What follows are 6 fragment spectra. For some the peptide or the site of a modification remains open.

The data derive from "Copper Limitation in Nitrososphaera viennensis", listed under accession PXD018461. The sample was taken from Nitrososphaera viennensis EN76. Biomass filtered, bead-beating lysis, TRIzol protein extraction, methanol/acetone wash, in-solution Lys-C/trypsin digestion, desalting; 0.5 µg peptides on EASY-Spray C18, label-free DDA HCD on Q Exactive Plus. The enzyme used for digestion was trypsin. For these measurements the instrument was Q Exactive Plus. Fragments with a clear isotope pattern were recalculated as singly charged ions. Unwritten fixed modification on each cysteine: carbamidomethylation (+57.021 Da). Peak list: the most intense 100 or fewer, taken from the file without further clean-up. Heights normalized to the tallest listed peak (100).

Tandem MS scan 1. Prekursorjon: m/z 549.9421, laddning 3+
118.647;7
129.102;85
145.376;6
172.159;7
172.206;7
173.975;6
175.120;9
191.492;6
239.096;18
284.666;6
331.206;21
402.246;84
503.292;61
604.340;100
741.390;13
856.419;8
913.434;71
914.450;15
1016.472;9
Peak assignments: y6 at 604.34; y4 at 402.25; b8 at 913.43; y5 at 503.29; y3 at 331.21; b6 at 741.39; y1 at 175.12; b7 at 856.42
Hits:
  IDRELNDGMTTAVGR, secure
Intensity explained: 68%
Precursor neutral mass: 1646.804 Da

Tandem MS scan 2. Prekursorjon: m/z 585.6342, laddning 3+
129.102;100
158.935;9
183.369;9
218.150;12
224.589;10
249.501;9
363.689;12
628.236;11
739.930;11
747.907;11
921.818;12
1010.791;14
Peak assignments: y1-H2O at 129.10; y2 at 218.15
Hits:
  KLQYREPYMVNDAK, uncertain
Precursor neutral mass: 1753.881 Da

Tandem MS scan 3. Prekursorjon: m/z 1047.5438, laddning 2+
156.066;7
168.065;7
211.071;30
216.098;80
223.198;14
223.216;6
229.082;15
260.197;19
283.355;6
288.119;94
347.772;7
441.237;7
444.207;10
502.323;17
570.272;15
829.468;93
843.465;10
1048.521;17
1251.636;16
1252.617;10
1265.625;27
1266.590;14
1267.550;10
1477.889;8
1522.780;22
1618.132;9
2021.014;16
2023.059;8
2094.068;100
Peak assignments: prec at 2094.07; y7 at 829.47; b2 at 216.10; b11 at 1265.63; y13 at 1522.78; y2 at 260.20; y4 at 502.32; y10 at 1251.64; b4 at 444.21; b8 at 843.47; int. PTEL at 441.24
Hits:
  SQLDKGTLYCVPTELEIK, probable
Intensity explained: 58%
Precursor neutral mass: 2093.073 Da

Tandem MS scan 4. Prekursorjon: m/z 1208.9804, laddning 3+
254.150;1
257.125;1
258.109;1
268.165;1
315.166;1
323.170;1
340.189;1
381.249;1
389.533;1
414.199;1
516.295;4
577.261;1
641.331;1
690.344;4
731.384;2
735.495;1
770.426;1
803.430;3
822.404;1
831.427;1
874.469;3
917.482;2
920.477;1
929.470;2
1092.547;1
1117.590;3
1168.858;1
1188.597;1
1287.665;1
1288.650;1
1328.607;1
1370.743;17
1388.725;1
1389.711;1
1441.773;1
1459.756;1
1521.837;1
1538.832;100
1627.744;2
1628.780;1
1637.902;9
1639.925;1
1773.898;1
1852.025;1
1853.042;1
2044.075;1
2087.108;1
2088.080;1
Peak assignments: y15 at 1538.83; y13 at 1370.74; y16 at 1637.90; y4 at 516.30; b6 at 690.34; b7 at 803.43; b8 at 874.47; y10 at 1117.59; y8 at 917.48; y6 at 731.38; b18-NH3++ at 929.47; int. PGV at 254.15; b12 at 1287.67; y18 at 1852.03; y14 at 1441.77; y18 isotope at 1853.04; b20 at 2087.11; b28-NH3++ at 1389.71; b5 at 577.26; int. VPA at 268.17; b16-NH3++ at 822.40; int. NAEV at 414.20; int. PAPG at 323.17; int. IVPA at 381.25; b17 at 1773.90; b11 at 1188.60; b14 at 1459.76; b13 at 1388.73; b3 at 315.17; int. ANA at 257.13
Hits:
  AKDDFLLANAEVTANSITIVPAPGVSLSVNTPPFR, probable
Intensity explained: 92%
Precursor neutral mass: 3623.919 Da

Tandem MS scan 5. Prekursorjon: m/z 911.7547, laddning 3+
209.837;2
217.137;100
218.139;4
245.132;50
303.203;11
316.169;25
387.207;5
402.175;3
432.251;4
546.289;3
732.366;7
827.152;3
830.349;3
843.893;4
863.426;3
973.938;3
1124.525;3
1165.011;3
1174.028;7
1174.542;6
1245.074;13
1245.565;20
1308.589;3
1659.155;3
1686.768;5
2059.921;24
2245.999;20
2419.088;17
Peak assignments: a2 at 217.14; b2 at 245.13; b3 at 316.17; y18 at 2059.92; y19 at 2246.00; y22++ isotope at 1245.57; y22++ at 1245.07; y3 at 303.20; y20++ at 1174.03; y6 at 732.37; b4 at 387.21; y15 at 1686.77; y15++ at 843.89; a2 isotope at 218.14; int. TWN at 402.18; y5 at 546.29; y20-H2O++ at 1165.01
Hits:
  MIAATWNMQGSSHSQENKWNEGVK, probable
Intensity explained: 86%
Precursor neutral mass: 2732.242 Da

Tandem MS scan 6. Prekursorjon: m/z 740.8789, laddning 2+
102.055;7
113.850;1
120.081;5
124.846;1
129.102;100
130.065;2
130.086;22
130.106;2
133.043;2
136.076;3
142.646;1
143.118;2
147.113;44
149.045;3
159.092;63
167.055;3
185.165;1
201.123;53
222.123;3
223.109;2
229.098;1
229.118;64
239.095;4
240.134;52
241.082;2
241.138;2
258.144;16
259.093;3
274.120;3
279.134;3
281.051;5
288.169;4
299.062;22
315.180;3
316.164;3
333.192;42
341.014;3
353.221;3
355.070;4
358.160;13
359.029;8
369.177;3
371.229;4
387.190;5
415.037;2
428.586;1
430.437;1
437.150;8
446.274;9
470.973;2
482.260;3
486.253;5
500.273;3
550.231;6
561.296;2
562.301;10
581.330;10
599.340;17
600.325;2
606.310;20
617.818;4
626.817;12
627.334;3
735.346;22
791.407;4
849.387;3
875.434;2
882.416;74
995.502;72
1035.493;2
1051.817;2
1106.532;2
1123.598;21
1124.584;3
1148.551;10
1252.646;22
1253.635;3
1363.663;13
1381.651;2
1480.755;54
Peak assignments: y1-H2O at 129.10; y6 at 882.42; y7 at 995.50; b2 at 229.12; imm(W) at 159.09; prec at 1480.76; a2 at 201.12; int. EK-H2O at 240.13; y1 at 147.11; y2 at 333.19; y1-NH3 at 130.09; y9 at 1252.65; y5 at 735.35; y8 at 1123.60; y4 at 606.31; b5 at 599.34; int. EK at 258.14; b3 at 358.16; y10-H2O at 1363.66; y9++ at 626.82; y8++ at 562.30; b5-H2O at 581.33; b9 at 1148.55; y3 at 446.27; int. FEC at 437.15; imm(E) at 102.06; int. LFEC at 550.23; b4 at 486.25; imm(F) at 120.08; y9-H2O++ at 617.82; int. EKL at 371.23; int. EKL-H2O at 353.22; int. EEKL at 500.27; y2-NH3 at 316.16; int. EE at 259.09; y2-H2O at 315.18; int. CL at 274.12; y1-H2O isotope at 130.11; b8 at 1035.49; b7 at 875.43; imm(C(cam)) at 133.04; int. EK-H2O isotope at 241.14; int. EE-H2O at 241.08
Hits:
  VEEKLFECLWK, secure
Intensity explained: 88%
Precursor neutral mass: 1479.743 Da